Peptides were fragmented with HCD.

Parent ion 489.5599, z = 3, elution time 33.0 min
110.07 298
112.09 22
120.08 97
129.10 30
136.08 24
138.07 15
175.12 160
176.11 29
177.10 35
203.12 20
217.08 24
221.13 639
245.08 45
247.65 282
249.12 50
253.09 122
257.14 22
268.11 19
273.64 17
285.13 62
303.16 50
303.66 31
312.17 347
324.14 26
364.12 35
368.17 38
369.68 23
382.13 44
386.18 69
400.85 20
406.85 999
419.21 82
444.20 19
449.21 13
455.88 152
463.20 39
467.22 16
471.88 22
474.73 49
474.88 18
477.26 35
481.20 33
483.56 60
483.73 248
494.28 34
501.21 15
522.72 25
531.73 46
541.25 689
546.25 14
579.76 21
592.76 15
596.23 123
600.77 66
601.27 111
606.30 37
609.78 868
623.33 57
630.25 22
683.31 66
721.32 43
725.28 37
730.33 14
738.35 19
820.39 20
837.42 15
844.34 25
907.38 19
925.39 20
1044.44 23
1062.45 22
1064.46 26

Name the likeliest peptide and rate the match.
TFHDEVDEYRR, firm, 99%

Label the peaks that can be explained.
- 406.85: y9^3
- 609.78: y9^2
- 541.25: y8^2
- 221.13: a2
- 312.17: y4^2
- 110.07: Imm-H
- 247.65: y3^2
- 483.73: y7^2
- 175.12: y1
- 455.88: y10^3
- 253.09: internal HD
- 601.27: y9-NH3^2
- 120.08: Imm-F
- 419.21: y6^2
- 386.18: b3
- 600.77: y9-H2O^2
- 683.31: y10^2
- 285.13: internal FH
- 483.56: precursor-H2O^3
- 623.33: y4
- 249.12: b2
- 303.16: y4-H2O^2
- 474.73: y7-H2O^2
- 245.08: internal DE
- 382.13: internal HDE
- 721.32: y5-NH3
- 368.17: b3-H2O
- 606.30: y4-NH3
- 364.12: internal HDE-H2O
- 477.26: y3-NH3
- 494.28: y3
- 481.20: internal HDEV
- 1064.46: y8-NH3
- 844.34: b7
- 136.08: Imm-Y
- 217.08: internal DE-CO
- 369.68: y5^2
- 257.14: internal FH-CO
- 112.09: Imm-R-NH3
- 630.25: b5
- 820.39: y6-NH3
- 738.35: y5
- 501.21: b4
- 837.42: y6
- 449.21: internal EYR